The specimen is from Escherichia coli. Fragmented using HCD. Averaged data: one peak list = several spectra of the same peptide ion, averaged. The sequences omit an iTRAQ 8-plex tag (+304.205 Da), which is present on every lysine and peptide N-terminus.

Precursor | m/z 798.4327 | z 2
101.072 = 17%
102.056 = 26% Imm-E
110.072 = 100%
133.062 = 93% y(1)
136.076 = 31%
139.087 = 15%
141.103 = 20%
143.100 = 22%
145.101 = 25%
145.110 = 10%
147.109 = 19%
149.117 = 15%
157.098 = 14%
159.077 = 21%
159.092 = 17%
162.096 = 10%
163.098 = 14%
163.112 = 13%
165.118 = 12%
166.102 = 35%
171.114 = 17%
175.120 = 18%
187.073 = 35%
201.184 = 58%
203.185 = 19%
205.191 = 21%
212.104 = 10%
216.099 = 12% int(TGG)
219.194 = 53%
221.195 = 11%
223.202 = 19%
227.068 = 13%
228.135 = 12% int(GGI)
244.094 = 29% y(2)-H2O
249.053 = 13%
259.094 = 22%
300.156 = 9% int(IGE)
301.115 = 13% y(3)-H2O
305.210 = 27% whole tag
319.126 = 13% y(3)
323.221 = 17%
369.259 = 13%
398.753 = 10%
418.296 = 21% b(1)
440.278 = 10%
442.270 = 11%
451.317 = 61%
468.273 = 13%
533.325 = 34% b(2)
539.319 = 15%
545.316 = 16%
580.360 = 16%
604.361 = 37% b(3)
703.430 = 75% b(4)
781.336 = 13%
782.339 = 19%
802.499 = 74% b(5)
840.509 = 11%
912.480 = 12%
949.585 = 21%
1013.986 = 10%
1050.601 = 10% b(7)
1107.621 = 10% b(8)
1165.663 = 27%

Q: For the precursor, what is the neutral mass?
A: Result 1594.851 Da; calc: (m/z − 1.00728) × 2.

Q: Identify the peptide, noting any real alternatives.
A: LDAVVFTGGIGEN - 0.99

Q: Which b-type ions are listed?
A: b1, b2, b3, b4, b5, b7 and b8.

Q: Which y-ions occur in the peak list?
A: y1 and y3.